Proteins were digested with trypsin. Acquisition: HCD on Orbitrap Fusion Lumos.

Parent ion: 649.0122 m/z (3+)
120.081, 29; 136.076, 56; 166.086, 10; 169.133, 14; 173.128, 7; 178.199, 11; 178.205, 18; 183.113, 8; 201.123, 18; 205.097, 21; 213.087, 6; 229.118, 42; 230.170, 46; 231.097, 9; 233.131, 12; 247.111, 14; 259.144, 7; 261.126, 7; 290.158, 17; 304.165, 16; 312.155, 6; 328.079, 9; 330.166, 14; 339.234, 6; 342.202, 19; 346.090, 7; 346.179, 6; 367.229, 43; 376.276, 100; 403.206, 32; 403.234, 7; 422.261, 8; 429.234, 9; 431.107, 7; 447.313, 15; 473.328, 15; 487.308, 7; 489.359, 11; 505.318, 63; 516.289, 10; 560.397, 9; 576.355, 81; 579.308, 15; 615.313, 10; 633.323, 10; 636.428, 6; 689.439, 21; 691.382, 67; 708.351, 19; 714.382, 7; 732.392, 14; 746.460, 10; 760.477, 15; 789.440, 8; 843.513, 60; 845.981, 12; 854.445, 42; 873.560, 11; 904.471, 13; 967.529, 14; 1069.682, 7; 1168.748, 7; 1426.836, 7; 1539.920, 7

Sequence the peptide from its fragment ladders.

Precursor m/z 649.0122 at 3+ works out to 1944.015 Da neutral mass.

The y-ion series, read from the C-terminus, with a start of 19.018 (water plus a proton):
y1 376.276: +357.258 = K(+229.16)
y2 505.318: +129.042 = E
y3 576.355: +71.037 = A
y4 691.382: +115.027 = D
y5 854.445: +163.063 = Y
y6 967.529: +113.084 = L/I
Taking the last y ion from MH+ leaves 977.49 = residues not identified by this step

Reading from the N-terminal end, the b series starts at a proton (1.007):
b2 205.097: +204.090 = a mass that would fit F + G
b3 304.165: +99.068 = V
b4 403.234: +99.069 = V
b6 633.323: +230.089 = a mass that would fit E + T, or M + V
b7 732.392: +99.069 = V

b 732.392 plus y 967.529 differs from the neutral mass plus two protons by 246.11 = a mass that would fit M(+15.99) + V

Together the steps give (204.090 Da)VV(230.089 Da)V(246.11 Da)LYDAEK[TMT6plex], with each open stretch written as its mass. Mass does not tell L from I, so L stands for either.

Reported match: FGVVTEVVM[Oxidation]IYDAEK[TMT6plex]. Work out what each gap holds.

204.090 Da is FG, whose residues add up to 204.090.
230.089 Da is TE, whose residues add up to 230.090.
246.11 Da is VM[Oxidation], whose residues add up to 246.104.
The peptide's calculated mass is 1944.012 Da.

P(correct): 99%
Ion assignments: 376.276 y1; 505.318 y2; 576.355 y3; 691.382 y4; 854.445 y5; 967.529 y6; 205.097 b2; 304.165 b3; 403.234 b4; 633.323 b6; 732.392 b7; 487.308 y2-H2O; 615.313 b6-H2O; 714.382 b7-H2O; 173.128 internal-VT-CO; 183.113 internal-VT-H2O; 201.123 internal-VT; 213.087 internal-TE-H2O; 229.118 internal-EV; 231.097 internal-TE; 233.131 internal-M[Oxidation]I-CO; 247.111 internal-VM[Oxidation]; 261.126 internal-M[Oxidation]I; 312.155 internal-VTE-H2O; 330.166 internal-VTE; 346.179 internal-VVM[Oxidation]; 429.234 internal-VVTE; 120.081 imm. F; 136.076 imm. Y; 230.170 cleaved tag